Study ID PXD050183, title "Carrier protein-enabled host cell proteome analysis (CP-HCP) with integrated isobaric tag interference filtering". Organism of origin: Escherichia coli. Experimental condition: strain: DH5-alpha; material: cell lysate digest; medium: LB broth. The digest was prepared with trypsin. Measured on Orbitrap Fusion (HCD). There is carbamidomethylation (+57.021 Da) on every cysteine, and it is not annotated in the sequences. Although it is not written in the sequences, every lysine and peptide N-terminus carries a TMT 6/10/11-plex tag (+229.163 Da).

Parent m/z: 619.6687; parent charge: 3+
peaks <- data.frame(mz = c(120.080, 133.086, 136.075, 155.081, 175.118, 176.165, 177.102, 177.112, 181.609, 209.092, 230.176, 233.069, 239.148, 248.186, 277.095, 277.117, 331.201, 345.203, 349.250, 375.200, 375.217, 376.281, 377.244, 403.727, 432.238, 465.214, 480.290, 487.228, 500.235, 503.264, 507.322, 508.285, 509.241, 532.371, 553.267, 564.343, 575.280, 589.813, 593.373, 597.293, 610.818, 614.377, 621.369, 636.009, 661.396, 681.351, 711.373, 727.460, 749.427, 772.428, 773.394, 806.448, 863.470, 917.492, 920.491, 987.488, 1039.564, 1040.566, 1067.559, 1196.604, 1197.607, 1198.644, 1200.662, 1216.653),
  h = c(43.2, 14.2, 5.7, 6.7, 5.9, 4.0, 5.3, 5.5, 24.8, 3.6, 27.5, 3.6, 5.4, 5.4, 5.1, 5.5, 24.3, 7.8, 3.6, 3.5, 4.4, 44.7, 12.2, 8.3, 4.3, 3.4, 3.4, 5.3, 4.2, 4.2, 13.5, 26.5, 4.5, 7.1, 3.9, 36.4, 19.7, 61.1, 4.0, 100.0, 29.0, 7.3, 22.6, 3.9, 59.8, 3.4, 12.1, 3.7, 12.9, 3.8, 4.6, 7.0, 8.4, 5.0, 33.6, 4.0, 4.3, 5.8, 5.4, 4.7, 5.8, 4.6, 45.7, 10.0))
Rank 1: FMIQGGGFEPGMK, 99%
Modified residues: only the fixed ones | Molecular formula: C79[13C]8H135N17[15N]2O21S2 | Precursor mass error: +6.0 ppm | Cleavages seen: 12 of 12 | Protein: Peptidyl-prolyl cis-trans isomerase B (ppiB, P23869) | Location: 48-60 | Measured neutral mass: 1855.984 Da | Residues whose order the peaks leave open: none
Ion assignments:
mz,ion
661.40,y4
376.28,y1
120.08,imm. F
564.34,y3
920.49,b7
508.29,b2
331.20,y4^2
621.37,b3
507.32,y2
749.43,b4
377.24,b1
863.47,b6
806.45,b5
155.08,internal PG
1197.61,b9 13C
1067.56,b8
1196.60,b9
1039.56,a8
593.37,a3
772.43,y5-H2O
349.25,a1
480.29,a2